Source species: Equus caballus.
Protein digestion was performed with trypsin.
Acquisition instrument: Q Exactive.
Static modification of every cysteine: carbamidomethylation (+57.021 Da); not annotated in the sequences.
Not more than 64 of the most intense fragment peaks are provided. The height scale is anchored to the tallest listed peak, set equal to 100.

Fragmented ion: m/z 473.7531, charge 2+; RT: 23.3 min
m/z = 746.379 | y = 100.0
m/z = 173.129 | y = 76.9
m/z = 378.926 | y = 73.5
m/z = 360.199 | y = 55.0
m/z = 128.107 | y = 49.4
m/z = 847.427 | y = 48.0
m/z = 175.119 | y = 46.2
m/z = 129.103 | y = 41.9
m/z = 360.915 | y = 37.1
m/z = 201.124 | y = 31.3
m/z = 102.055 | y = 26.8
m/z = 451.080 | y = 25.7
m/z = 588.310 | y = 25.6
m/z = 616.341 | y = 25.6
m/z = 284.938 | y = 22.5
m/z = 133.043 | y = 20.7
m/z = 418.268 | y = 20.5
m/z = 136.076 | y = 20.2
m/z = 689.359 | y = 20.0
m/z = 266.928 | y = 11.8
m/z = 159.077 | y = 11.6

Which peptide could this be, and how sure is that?
* VTGTLDANR (confidence 0.99)

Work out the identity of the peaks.
y1 175.119
y3 360.199
y5 588.310
y6 689.359
y7 746.379
y8 847.427
b2 201.124
a2 173.129
internal TG 159.077

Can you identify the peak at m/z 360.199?
m/z 360.199 corresponds to y3, i.e. the last 3 residues (ANR), charge 1+.

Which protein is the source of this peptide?
Fascin (FSCN1, A0A3Q2LLZ6), residues 400 to 408.

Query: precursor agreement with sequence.
The error is +3.9 ppm relative to the theoretical m/z of 473.7513.

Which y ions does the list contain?
y1, y3, y5, y6, y7 and y8.